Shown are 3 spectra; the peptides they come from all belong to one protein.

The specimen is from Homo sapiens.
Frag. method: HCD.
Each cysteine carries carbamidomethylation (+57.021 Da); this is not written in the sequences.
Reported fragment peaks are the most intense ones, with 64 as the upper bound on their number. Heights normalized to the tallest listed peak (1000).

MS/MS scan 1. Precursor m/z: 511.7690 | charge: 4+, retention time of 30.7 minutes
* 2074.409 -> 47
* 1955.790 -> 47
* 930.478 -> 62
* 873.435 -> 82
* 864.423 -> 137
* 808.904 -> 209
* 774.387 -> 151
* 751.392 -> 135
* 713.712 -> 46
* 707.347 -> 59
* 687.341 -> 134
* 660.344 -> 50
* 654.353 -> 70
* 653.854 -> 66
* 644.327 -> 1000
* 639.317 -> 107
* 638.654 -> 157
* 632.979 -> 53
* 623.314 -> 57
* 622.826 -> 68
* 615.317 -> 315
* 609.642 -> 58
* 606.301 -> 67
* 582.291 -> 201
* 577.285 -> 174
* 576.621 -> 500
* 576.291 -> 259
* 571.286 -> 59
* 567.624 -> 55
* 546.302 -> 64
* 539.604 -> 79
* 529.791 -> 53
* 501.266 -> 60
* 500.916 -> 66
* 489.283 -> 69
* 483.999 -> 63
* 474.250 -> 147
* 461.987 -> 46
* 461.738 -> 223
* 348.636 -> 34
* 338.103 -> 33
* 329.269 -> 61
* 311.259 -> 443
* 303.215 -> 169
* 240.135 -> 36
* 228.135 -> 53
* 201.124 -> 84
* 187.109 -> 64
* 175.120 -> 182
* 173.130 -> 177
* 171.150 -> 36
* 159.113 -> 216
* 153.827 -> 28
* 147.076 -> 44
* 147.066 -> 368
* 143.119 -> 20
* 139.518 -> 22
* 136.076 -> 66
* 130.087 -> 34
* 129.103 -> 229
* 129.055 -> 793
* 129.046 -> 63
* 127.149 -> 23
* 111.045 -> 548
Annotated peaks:
175.120  y1 +R
303.215  y2 +K
489.283  y4 +GE
546.302  y5 +G
660.344  y6 +N
774.387  y7 +N
930.478  y9 +GV
529.791  y10++ +K
622.826  y12++ +GE
687.341  y13++ +E
751.392  y14++ +K
501.266  y14+++
808.904  y15++ +D
539.604  y15+++
582.291  y16+++ +Q
615.317  y17+++ +V
461.738  y17++++
644.327  y18+++ +S
201.124  b2 +IS
864.423  y16-NH3++
654.353  b6-NH3
173.130  a2
461.987  y17++++ isotope
Peptide matches:
- ISVQDKEGEKGVNNGGEKR, 99%

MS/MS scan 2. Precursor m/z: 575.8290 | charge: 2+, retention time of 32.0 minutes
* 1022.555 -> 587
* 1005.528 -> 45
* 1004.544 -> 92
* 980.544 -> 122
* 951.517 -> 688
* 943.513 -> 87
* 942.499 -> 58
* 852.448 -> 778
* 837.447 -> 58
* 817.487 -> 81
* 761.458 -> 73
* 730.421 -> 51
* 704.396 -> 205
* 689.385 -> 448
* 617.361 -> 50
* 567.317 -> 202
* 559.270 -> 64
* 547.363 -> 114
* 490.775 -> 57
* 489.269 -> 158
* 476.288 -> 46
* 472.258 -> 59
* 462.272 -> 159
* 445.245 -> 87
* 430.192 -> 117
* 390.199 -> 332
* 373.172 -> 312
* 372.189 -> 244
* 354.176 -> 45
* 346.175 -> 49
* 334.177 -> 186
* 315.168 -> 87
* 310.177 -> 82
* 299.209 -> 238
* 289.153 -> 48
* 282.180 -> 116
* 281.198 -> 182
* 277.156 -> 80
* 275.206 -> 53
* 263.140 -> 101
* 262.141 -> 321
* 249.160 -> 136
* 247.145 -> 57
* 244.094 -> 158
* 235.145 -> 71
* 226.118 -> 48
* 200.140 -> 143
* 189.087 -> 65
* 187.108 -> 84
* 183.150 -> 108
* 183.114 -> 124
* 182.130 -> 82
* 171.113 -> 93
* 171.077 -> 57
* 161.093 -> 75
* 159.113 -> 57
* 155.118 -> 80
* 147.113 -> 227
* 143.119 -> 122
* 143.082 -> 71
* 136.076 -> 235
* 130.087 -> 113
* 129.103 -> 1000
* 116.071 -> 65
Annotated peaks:
147.113  y1 +K
262.141  y2 +D
390.199  y3 +Q
489.269  y4 +V
689.385  y6 +IS
852.448  y7 +Y
951.517  y8 +V
1022.555  y9 +A
200.140  b2 +KA
299.209  b3 +V
462.272  b4 +Y
761.458  b7 +ISV
1004.544  b9 +QD
129.103  y1-H2O
130.087  y1-NH3
372.189  y3-H2O
373.172  y3-NH3
559.270  y5-NH3
1005.528  y9-NH3
182.130  b2-H2O
183.114  b2-NH3
281.198  b3-H2O
282.180  b3-NH3
445.245  b4-NH3
567.317  p-NH3++
143.119  AV-CO internal
159.113  SV-CO internal
171.113  AV internal
187.108  SV internal
235.145  VY-CO internal
244.094  QD internal
249.160  YI-CO internal
263.140  VY internal
277.156  YI internal
315.168  SVQ internal
334.177  AVY internal
430.192  SVQD internal
136.076  imm(Y)
Peptide matches:
- KAVYISVQDK, 99%

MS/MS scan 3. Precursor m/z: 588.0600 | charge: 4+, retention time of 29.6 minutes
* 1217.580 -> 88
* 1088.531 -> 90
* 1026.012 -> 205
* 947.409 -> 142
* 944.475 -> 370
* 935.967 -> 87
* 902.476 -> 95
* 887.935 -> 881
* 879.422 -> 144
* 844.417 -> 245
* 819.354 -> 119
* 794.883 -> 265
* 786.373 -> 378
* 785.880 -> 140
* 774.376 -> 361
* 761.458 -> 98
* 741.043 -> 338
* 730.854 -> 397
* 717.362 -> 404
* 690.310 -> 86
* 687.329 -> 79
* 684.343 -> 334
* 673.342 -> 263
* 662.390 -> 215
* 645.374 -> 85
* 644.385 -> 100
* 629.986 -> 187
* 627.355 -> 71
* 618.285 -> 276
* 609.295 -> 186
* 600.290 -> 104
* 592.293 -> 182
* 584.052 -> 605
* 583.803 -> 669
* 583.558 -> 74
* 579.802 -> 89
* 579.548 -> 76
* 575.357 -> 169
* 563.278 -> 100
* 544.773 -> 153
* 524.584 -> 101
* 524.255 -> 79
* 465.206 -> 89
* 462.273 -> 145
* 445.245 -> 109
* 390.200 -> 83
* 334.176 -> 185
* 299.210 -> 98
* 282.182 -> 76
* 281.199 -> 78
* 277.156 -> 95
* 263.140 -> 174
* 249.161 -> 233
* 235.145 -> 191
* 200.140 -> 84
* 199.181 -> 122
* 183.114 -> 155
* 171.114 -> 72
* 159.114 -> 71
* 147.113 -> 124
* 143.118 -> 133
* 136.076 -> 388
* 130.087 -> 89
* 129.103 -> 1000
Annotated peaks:
147.113  y1 +K
390.200  y4 +GGE
618.285  y6 +NN
717.362  y7 +V
774.376  y8 +G
902.476  y9 +K
1088.531  y11 +GE
544.773  y11++
1217.580  y12 +E
609.295  y12++
673.342  y13++ +K
730.854  y14++ +D
794.883  y15++ +Q
844.417  y16++ +V
563.278  y16+++
887.935  y17++ +S
592.293  y17+++
944.475  y18++ +I
629.986  y18+++
1026.012  y19++ +Y
684.343  y19+++
741.043  y21+++ +AV
200.140  b2 +KA
299.210  b3 +V
462.273  b4 +Y
575.357  b5 +I
662.390  b6 +S
761.458  b7 +V
129.103  y1-H2O
130.087  y1-NH3
600.290  y12-H2O++
785.880  y15-H2O++
786.373  y15-NH3++
879.422  y17-NH3++
935.967  y18-NH3++
183.114  b2-NH3
281.199  b3-H2O
282.182  b3-NH3
445.245  b4-NH3
644.385  b6-H2O
583.558  p-H2O++++
583.803  p-NH3++++
143.118  AV-CO internal
171.114  AV internal
235.145  VY-CO internal
249.161  YI-CO internal
263.140  VY internal
277.156  YI internal
334.176  AVY internal
136.076  imm(Y)
584.052  p-NH3++++ isotope
Peptide matches:
- KAVYISVQDKEGEKGVNNGGEK, 99%

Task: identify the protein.
Protein PBDC1 (PBDC1, Q9BVG4).

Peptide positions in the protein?
KAVYISVQDK (156-165), KAVYISVQDKEGEKGVNNGGEK (156-177), ISVQDKEGEKGVNNGGEKR (160-178).

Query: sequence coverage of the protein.
10% of the sequence (23 out of 233 residues).